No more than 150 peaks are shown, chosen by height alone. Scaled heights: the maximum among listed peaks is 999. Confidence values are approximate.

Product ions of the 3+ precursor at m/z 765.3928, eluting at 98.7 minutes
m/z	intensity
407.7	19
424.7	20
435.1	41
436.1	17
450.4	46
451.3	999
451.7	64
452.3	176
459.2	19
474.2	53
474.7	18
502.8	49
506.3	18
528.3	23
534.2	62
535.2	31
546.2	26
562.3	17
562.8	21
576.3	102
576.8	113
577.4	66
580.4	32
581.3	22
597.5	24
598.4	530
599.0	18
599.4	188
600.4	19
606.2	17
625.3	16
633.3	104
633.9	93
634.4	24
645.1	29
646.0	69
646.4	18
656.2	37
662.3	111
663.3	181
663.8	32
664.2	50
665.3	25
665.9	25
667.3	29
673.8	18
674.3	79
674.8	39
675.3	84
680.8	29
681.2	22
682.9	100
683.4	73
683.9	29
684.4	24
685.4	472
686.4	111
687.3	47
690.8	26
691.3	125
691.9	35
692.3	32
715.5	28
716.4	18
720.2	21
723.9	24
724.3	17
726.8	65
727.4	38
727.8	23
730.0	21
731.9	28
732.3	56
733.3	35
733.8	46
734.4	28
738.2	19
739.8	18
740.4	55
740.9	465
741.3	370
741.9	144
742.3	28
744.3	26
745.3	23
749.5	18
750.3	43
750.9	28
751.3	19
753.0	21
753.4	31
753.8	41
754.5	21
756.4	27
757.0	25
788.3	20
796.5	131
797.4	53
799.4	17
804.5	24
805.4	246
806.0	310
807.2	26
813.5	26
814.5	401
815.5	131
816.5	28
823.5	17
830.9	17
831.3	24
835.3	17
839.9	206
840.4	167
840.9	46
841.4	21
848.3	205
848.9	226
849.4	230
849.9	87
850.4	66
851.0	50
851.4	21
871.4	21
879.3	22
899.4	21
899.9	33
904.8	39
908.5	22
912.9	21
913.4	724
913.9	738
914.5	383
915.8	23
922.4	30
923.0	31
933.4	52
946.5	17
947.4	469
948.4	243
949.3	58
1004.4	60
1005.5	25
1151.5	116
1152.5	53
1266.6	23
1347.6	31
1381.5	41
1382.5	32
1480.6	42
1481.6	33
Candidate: [TMTpro]-DNQWVGFDDVESFK[TMTpro]
Est. probability: 0.99
Calculated mass: 2293.1512 Da | Mass error: +2.3 ppm | Observed mass: 2293.157 Da
Assignments: 451.3 y(1), 534.2 b(2), 576.3 b(7)^2, 580.4 y(2)-H2O, 598.4 y(2), 633.9 b(8)^2, 662.3 b(3), 674.3 y(9)^2, 685.4 y(3), 686.4 y(3) M+1, 691.3 b(9)^2, 723.9 y(10)^2, 740.9 b(10)^2, 796.5 y(4)-H2O or b(11)-H2O^2, 805.4 b(11)^2, 814.5 y(4), 815.5 y(4) M+1, 839.9 b(12)-H2O^2, 848.3 b(4), 849.4 b(12)^2, 913.4 y(5) or b(13)-H2O^2, 947.4 b(5), 948.4 b(5) M+1, 1004.4 b(6), 1005.5 b(6) M+1, 1151.5 b(7), 1152.5 b(7) M+1, 1266.6 b(8), 1347.6 y(9), 1381.5 b(9), 1382.5 b(9) M+1, 1480.6 b(10), 1481.6 b(10) M+1

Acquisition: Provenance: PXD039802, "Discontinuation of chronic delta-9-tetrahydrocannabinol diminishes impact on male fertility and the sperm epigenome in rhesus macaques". Source species: Macaca mulatta. Seminal fluid proteins digested on S-Trap micro with trypsin, labelled with TMTpro 18-plex in two plexes with pooled references; 2D reversed-phase fractionation (20 fractions), 140-min LC, Orbitrap Fusion SPS-MS3. Conditions of this sample: run type: fraction series; material: seminal fluid; mixed conditions: pre-THC, moderate THC, heavy THC and post-discontinuation samples plus pooled reference. Digestion: trypsin. The instrument was Orbitrap Fusion. MS2 resolution: low (0.5 m/z tolerance).